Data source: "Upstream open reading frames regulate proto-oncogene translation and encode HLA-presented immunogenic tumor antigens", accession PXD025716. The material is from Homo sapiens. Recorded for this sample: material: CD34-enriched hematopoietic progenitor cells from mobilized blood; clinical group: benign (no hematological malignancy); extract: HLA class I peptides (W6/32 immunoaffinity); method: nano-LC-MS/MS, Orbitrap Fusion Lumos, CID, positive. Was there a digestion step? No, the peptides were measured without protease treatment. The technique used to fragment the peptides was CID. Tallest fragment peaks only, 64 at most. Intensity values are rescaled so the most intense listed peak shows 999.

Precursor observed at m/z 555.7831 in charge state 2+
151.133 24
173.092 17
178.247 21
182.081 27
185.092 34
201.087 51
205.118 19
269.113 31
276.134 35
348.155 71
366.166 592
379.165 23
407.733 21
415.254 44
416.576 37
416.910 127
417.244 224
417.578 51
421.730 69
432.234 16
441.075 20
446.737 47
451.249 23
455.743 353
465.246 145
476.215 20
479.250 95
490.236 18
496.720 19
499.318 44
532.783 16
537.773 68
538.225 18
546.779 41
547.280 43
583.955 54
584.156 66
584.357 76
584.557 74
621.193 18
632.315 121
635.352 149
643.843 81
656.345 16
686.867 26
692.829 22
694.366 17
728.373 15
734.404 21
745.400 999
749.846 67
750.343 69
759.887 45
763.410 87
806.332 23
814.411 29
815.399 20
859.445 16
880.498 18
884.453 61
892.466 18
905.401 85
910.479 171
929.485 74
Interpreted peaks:
| m/z | ion |
|---|---|
| 182.081 | y1 |
| 269.113 | y2 |
| 366.166 | y3 |
| 479.250 | y4 |
| 635.352 | y5 |
| 763.410 | y6 |
| 910.479 | y7 |
| 455.743 | y7++ |
| 201.087 | b2 |
| 348.155 | b3 |
| 476.215 | b4 |
| 632.315 | b5 |
| 745.400 | b6 |
| 421.730 | b7++ |
| 929.485 | b8 |
| 465.246 | b8++ |
| 892.466 | y7-H2O |
| 446.737 | y7-H2O++ |
| 728.373 | b6-NH3 |
| 173.092 | a2 |
| 546.779 | precursor-H2O++ |
| 185.092 | PS internal |
| 276.134 | FQ internal |
| 432.234 | FQR internal |
| 547.280 | precursor-H2O++ iso1 |
Assignment: AEFQRLPSY
Posterior probability: 99%
Other possibilities: none
Elemental formula: C51H75N13O15; Mass error: +1.0 ppm; Bond coverage: 7 of 8; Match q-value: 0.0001; Protein match: Receptor-type tyrosine-protein phosphatase C (PTPRC, P08575); Position in protein: 946-954; Precursor neutral mass: 1109.552 Da